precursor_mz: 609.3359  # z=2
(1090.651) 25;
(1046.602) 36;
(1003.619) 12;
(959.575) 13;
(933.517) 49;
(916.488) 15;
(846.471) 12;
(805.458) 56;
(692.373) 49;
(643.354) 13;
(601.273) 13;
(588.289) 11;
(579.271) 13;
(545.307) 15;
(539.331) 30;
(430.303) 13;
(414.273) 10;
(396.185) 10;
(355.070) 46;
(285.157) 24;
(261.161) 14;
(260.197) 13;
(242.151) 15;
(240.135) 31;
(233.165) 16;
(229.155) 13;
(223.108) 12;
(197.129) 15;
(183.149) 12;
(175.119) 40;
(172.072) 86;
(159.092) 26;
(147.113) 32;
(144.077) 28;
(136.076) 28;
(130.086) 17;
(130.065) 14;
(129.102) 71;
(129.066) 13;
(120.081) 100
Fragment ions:
175.119	y1 +R
545.307	y4 +QLE
692.373	y5 +F
805.458	y6 +L
933.517	y7 +Q
1046.602	y8 +I
172.072	b1 +[+43.0058]-Q
285.157	b2 +I
916.488	y7-NH3
396.185	b3-NH3
144.077	a1
233.165	internal-LF-CO
242.151	internal-IQ
261.161	internal-LF
120.081	F immonium
Rank 1: [+43.0058]-QIQLFQLER
Conf.: 0.85
Calculated monoisotopic mass: 1216.6564 Da
Mass error: +0.7 ppm
Measured neutral mass: 1216.657 Da

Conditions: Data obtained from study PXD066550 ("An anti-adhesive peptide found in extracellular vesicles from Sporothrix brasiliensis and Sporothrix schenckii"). The sample was taken from Sporothrix sp. EVs lyophilized, bead-lysed in 8 M urea, reduced (DTT), alkylated (iodoacetamide), trypsin-digested, stage-tip desalted; nanoLC C18 90-min gradient on Orbitrap Exploris 480, DDA with HCD. Digestion: trypsin. Mass spectrometer Orbitrap Exploris 480, fragmentation HCD.